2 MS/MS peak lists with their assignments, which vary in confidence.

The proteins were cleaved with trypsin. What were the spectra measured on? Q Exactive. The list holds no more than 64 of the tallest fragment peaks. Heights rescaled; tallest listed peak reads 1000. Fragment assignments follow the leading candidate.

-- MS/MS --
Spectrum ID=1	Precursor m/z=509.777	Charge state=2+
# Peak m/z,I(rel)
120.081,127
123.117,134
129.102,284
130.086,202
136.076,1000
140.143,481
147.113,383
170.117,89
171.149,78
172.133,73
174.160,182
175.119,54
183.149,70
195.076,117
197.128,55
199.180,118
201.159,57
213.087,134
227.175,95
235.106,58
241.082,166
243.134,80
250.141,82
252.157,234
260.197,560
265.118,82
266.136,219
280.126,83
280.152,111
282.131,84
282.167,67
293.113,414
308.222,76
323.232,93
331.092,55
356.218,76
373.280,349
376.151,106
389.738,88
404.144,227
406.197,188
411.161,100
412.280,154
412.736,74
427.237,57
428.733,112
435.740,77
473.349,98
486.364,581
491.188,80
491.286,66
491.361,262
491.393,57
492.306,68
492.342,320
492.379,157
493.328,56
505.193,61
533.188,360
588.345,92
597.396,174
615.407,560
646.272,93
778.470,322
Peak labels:
y1 147.113
y2 260.197
y3 373.280
y4 486.364
y5 615.407
y6 778.470
y6++ 389.738
b2 241.082
b3 404.144
b4 533.188
b5 646.272
y1-H2O 129.102
y1-NH3 130.086
y5-H2O 597.396
a2 213.087
a3 376.151
a4 505.193
internal-LI-CO 199.180
internal-LI 227.175
internal-EL 243.134
internal-EY-CO 265.118
internal-EY 293.113
internal-ELI 356.218
internal-YEL 406.197
immonium Y 136.076
Suggested sequence: [Gln->pyro-Glu]-QEYELIIK
Estimated confidence: 99%

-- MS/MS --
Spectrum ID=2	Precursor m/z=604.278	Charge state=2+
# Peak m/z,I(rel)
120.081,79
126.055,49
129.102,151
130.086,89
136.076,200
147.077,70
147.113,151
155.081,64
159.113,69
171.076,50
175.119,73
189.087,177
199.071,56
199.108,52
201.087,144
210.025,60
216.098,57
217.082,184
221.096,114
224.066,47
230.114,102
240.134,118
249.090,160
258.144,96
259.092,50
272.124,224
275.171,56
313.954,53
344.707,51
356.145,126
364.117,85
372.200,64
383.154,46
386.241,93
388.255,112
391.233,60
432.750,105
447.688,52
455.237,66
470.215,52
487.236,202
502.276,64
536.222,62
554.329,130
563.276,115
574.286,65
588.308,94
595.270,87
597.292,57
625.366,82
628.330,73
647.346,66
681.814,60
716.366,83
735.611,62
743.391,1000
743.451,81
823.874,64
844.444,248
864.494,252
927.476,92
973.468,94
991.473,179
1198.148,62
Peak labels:
y1 147.113
y2 275.171
y3 388.255
y6 743.391
y6++ 372.200
y7 844.444
y8 991.473
b2 217.082
b3 364.117
y1-H2O 129.102
y1-NH3 130.086
y2-NH3 258.144
y5-H2O 628.330
y8-CH4SO 927.476
y8-H2O 973.468
y8-H2O++ 487.236
b2-H2O 199.071
a2 189.087
parent-H2O++ 595.270
internal-TP 199.108
internal-M[Oxidation]T-CO 221.096
internal-M[Oxidation]T 249.090
internal-EE 259.092
internal-PEE 356.145
Suggested sequence: SEM[Oxidation]TPEELQK
Estimated confidence: 80%